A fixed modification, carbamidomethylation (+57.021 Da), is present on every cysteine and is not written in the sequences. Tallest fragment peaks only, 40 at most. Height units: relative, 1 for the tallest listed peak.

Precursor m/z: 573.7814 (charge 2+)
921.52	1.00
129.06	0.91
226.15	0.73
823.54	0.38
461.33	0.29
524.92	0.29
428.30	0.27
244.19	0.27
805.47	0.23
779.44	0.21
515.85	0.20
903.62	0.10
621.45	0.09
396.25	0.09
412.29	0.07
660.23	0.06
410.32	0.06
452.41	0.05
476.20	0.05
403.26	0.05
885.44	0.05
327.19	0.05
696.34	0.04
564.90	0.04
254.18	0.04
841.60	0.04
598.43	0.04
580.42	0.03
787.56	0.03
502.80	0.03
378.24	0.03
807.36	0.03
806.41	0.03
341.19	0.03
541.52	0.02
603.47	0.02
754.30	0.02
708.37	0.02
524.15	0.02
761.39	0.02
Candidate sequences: not identified
Neutral mass: 1145.548 Da

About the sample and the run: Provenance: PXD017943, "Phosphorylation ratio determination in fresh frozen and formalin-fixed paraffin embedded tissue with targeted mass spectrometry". Sampled organism(s): Homo sapiens. Conditions of this sample: material: fresh frozen brain tissue; clinical group: glioblastoma multiforme. Which instrument? Orbitrap Fusion Lumos. MS2 resolution: low (0.5 m/z tolerance).